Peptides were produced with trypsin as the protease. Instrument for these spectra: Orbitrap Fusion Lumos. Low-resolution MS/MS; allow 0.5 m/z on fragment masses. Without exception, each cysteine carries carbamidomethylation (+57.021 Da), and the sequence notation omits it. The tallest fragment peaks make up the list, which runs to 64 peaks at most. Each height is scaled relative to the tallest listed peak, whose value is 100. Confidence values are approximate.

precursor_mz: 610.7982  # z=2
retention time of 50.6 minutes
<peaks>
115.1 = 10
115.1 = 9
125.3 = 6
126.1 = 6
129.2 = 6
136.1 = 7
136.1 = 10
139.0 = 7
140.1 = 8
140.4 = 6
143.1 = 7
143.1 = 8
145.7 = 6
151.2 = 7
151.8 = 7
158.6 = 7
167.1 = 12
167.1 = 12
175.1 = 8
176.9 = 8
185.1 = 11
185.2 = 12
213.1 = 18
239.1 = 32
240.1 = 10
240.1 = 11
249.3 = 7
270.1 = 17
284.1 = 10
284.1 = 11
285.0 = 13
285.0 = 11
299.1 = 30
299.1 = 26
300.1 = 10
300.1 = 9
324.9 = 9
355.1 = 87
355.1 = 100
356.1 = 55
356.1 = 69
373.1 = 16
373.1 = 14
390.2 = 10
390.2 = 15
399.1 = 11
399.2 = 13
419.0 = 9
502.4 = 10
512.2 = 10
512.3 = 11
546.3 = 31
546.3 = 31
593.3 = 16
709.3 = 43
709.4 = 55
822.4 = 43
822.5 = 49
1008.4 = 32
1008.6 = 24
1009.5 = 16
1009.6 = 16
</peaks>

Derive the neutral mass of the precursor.
1219.582 Da, obtained as 2 × (m/z − 1.00728).

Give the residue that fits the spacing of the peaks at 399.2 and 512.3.
The gap comes to 113.1. The residue that fits is leucine or isoleucine (L/I), residue mass 113.1.

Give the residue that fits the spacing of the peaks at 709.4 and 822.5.
The gap comes to 113.1. The residue that fits is leucine or isoleucine (L/I), residue mass 113.1.

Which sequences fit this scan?
DPGELYGVGGTR [0.99]

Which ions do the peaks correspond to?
{"136.1": "imm Y", "175.1": "y1", "185.2": "a2", "213.1": "b2", "270.1": "b3", "355.1": "y7²⁺", "373.1": "y4-NH3", "390.2": "y4", "399.2": "b4", "512.3": "b5", "546.3": "y6", "709.4": "y7", "822.5": "y8", "1008.4": "y10"}

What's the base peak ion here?
The ion y7²⁺ gives the peak at m/z 355.1; it corresponds to the last 7 residues (YGVGGTR), charge 2+.

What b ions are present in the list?
b2, b3, b4 and b5.